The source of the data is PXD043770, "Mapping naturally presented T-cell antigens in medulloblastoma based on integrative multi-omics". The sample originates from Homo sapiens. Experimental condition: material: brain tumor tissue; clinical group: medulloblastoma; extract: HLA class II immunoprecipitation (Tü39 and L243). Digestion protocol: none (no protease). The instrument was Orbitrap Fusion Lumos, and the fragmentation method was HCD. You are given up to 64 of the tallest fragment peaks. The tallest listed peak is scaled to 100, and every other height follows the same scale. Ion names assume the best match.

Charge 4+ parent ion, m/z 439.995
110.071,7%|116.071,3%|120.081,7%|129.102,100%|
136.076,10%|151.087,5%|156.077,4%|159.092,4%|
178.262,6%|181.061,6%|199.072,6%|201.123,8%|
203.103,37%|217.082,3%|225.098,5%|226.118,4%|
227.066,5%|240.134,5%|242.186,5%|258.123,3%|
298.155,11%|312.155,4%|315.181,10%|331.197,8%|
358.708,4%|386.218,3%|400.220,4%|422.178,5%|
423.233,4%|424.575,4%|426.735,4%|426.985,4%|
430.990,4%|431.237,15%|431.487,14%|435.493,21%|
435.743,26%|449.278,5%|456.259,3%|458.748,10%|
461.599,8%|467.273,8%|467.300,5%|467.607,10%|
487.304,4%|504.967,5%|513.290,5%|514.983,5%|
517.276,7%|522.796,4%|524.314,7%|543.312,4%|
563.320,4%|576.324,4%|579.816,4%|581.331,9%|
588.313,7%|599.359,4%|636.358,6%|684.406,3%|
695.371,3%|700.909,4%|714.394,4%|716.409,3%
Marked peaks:
y2 203.103
p-NH3++++ 435.743
p-H2O++++ 435.493
y8++ 458.748
y12+++ isotope 467.607
b5-H2O 581.331
y3 331.197
y12+++ 467.273
y4 517.276
y5 588.313
y11++ 636.358
b2-H2O 227.066
y13+++ 504.967
y9++ 522.796
immonium W 159.092
AEKA internal 400.220
y7++ 423.233
y14+++ 543.312
y11+++ 424.575
y6++ 358.708
y10++ 579.816
b10-H2O++ 576.324
b6-H2O 695.371
KAW internal 386.218
a2 217.082
y6 716.409
Plausible peptides:
#1 EDIKLNKAEKAWKPS: 99%
PTMs: none | Theoretical neutral mass: 1755.9519 Da | Protein's organism: Homo sapiens | Order not fixed by the main ion series: P14-S15